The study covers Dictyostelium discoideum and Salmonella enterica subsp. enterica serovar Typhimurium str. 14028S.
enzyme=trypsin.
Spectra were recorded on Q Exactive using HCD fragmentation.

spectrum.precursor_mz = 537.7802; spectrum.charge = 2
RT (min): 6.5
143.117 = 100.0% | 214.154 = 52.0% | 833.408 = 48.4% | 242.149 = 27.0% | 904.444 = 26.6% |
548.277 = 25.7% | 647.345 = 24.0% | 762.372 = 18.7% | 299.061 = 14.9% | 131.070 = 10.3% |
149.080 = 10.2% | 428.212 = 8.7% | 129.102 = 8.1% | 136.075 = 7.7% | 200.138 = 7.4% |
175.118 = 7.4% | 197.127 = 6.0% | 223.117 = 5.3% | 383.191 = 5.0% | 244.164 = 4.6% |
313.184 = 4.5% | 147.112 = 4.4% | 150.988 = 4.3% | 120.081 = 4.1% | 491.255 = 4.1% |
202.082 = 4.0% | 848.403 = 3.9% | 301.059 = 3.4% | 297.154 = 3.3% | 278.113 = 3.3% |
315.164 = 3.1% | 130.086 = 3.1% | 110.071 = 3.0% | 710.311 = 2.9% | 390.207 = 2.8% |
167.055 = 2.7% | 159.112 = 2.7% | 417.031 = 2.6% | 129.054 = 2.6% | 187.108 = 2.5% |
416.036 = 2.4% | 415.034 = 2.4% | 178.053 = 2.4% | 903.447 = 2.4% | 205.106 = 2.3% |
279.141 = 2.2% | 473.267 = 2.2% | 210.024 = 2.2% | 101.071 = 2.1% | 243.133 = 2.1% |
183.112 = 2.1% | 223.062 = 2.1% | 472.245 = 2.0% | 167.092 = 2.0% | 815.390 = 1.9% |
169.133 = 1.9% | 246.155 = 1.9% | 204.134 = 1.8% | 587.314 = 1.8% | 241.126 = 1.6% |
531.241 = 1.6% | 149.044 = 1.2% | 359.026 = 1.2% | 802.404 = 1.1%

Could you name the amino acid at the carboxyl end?
R = arginine.

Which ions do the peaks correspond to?
175.118 [y1 +R], 246.155 [y2 +A], 390.207 [y4 +GS], 491.255 [y5 +T], 548.277 [y6 +G], 647.345 [y7 +V], 762.372 [y8 +D], 833.408 [y9 +A], 904.444 [y10 +A], 242.149 [b2 +[Carbamidomethyl]-LA], 313.184 [b3 +A], 428.212 [b4 +D], 815.390 [y9-H2O], 143.117 [a1], 214.154 [a2], 315.164 [internal VGTG]

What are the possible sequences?
[Carbamidomethyl]-LAADVGTGSAR
Chance of being right: 85%

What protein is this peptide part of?
Mitochondrial substrate carrier family protein ancA (ancA, O97470, Dictyostelium discoideum), residues 144 to 154.

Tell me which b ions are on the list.
b2, b3 and b4.

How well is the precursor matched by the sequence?
With a calculated m/z of 537.7805, the error comes to -0.6 ppm.

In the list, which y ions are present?
y1, y2, y4, y5, y6, y7, y8, y9 and y10.